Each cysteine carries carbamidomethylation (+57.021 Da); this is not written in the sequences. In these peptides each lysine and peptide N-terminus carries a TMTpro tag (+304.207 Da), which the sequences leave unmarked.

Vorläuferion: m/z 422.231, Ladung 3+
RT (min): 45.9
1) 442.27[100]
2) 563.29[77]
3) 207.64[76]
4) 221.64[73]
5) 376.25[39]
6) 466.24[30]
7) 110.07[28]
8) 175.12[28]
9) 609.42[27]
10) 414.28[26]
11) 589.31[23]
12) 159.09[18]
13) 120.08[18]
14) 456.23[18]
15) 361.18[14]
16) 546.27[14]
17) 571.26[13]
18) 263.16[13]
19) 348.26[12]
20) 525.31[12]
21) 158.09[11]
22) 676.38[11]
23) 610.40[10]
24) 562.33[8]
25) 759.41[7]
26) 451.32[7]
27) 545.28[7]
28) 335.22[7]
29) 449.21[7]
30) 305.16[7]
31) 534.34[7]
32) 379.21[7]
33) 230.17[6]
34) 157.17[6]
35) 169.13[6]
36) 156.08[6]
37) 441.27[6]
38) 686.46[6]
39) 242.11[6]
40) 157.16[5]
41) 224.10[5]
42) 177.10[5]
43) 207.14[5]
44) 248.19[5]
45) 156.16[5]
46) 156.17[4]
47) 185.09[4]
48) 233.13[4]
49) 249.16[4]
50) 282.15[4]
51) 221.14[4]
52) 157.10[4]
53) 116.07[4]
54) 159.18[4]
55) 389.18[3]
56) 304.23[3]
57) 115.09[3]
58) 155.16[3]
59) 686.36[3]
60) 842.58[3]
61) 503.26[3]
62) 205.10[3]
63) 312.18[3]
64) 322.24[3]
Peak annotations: y1 = 175.12; y3 = 379.21; y4 = 466.24; y5 = 563.29; y5++ = 282.15; y6 = 676.38; b1 = 442.27; b1++ = 221.64; b2 = 589.31; y1-NH3 = 158.09; y2-NH3 = 305.16; y4-NH3 = 449.21; y5-H2O = 545.28; y5-NH3 = 546.27; y7-CH4SO = 759.41; b2-CH4SO = 525.31; a1 = 414.28; int PS-CO = 157.10; int GF-CO = 177.10; int PS = 185.09; int GF = 205.10; int PSG-H2O = 224.10; int PSG = 242.11; int PSGF = 389.18; H immonium = 110.07; F immonium = 120.08
Putative peptide: HM[+15.9949]LPSGFR [very high, 99%]
Theoretical neutral mass: 1263.6719 Da
Bond coverage: 6 of 7
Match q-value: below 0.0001
Observed mass: 1263.671 Da
Stretches of unproven order: G6-F7

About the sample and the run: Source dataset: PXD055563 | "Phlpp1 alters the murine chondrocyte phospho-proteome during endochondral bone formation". The sample was sourced from Mus musculus. Experimental condition: material: chondrocytes; extract: total protein (unenriched); fraction: 05. For digestion, trypsin was used. The spectra were recorded on Orbitrap Fusion Lumos.